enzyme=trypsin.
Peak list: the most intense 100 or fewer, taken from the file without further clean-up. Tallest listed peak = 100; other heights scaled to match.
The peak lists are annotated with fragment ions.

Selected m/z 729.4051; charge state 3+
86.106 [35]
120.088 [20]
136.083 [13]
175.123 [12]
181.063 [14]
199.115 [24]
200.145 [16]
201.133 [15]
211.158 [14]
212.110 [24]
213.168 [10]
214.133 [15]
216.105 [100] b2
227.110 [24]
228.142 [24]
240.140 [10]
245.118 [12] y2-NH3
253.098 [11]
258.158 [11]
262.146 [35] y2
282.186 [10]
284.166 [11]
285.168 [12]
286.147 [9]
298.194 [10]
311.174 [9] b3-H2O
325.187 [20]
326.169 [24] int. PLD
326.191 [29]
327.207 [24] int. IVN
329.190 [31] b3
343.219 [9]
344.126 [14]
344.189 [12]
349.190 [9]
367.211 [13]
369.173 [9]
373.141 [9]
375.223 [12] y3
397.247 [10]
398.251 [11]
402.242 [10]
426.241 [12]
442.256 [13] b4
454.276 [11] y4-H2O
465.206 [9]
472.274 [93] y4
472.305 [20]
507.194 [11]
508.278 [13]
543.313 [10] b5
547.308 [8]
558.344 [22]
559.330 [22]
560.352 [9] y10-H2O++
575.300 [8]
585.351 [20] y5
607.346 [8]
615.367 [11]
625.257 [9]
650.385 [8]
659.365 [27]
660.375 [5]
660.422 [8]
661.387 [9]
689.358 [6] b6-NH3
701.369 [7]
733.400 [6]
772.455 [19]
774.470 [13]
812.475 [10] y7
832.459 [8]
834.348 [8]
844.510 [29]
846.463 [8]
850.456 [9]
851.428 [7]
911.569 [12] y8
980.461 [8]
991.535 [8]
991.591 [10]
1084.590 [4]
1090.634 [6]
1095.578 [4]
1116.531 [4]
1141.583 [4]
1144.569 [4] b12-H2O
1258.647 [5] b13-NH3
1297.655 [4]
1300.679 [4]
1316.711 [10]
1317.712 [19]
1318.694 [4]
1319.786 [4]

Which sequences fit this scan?
TNLLTYGGGGDLIVNLIPLDK [0.99]

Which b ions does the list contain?
b2, b3, b4 and b5.

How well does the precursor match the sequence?
Computed m/z 729.4071, giving -2.7 ppm error.

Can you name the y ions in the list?
y2, y3, y4, y5, y7 and y8.

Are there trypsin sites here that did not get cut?
Count: 0.